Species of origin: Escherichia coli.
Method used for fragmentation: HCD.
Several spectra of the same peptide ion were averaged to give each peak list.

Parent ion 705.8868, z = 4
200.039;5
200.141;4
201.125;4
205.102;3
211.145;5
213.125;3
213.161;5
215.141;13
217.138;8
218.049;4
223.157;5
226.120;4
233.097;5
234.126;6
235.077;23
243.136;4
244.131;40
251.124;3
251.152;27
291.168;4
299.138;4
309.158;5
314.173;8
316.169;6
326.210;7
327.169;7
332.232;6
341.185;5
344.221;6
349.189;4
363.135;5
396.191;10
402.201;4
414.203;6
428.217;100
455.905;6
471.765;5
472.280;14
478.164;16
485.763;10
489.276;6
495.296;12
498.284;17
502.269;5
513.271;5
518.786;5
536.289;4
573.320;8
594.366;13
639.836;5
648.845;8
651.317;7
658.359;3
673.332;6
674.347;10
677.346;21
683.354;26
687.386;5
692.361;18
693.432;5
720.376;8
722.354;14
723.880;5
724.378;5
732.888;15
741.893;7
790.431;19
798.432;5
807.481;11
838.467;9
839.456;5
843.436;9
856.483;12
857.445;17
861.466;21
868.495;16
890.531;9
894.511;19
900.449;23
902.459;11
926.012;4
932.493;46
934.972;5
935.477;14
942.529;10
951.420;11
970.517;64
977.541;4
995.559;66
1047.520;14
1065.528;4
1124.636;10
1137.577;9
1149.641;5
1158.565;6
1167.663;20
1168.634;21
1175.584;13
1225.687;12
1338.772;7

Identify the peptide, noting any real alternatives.
LHTYRDAIPTQSVLTI(+15.99)TSNVVYGKK, 0.99

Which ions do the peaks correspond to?
y3 (332.23), y4 (495.30), y5 (594.37), y6 (693.43), y7 (807.48), y8 (894.51), y9 (995.56), y9 2+ (498.28), y10 (1124.64), y11 (1225.69), y12 (1338.77), b2 (251.15), b8 (970.52), b8 2+ (485.76), b11 2+ (648.85), b12 2+ (692.36), b13 2+ (741.89), b14 2+ (798.43), y9-H2O (977.54), y9-H2O 2+ (489.28), y16-H2O 2+ (868.50), b11-H2O 2+ (639.84), b12-H2O 2+ (683.35), b13-H2O 2+ (732.89), a2 (223.16), a8 (942.53), int PTQ-H2O (309.16), int LTI(+15.99)-H2O (326.21), int PTQ (327.17), int LTI(+15.99) (344.22), int YGK (349.19), int TSNV (402.20), int PTQS (414.20), int PTQSV (513.27)

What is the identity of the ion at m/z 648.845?
Assignment for m/z 648.845: b11 2+, i.e. the first 11 residues (LHTYRDAIPTQ), charge 2+.

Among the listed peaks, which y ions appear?
y3, y4, y5, y6, y7, y8, y9, y10, y11 and y12.

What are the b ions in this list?
b2, b8, b11, b12, b13 and b14.